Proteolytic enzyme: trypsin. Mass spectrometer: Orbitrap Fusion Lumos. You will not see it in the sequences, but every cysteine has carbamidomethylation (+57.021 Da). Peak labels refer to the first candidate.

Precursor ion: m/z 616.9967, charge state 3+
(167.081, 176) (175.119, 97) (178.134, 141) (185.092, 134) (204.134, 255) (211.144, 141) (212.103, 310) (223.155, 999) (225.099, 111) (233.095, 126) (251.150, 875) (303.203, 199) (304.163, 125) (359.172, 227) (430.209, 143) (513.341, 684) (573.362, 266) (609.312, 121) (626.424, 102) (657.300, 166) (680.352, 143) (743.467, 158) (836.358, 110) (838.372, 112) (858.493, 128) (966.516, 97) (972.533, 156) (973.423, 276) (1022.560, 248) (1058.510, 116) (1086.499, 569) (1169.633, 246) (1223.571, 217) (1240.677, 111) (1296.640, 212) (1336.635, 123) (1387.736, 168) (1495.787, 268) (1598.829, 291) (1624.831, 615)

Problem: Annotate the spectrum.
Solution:
ion	m/z
y2	204.13
internal LP	211.14
internal PN	212.10
a2	223.16
b2	251.15
y3	303.20
internal PNF	359.17
internal PNFA	430.21
y5	513.34
b5	609.31
y6	626.42
b6	680.35
y10	1022.56
a10	1058.51
b10	1086.50
y11	1169.63
b11	1223.57
y12	1240.68
b12	1336.64
y13	1387.74
y15	1598.83

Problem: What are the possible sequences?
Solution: HLPNFAFGSDHLPLVGK
Match probability: 0.99

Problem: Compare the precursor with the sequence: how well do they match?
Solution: The calculated m/z is 616.9967, so the error is 0.0 ppm.

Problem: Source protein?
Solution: Endonuclease/exonuclease/phosphatase domain-containing protein (g.23478, A0A1B6GP70, Cuerna arida), residues 827 to 843 (other genes whose proteins hold it: 2).

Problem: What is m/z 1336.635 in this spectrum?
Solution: For m/z 1336.635, the assignment is b12: the first 12 residues (HLPNFAFGSDHL), charge 1+.

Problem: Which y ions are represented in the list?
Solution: y2, y3, y5, y6, y10, y11, y12, y13 and y15.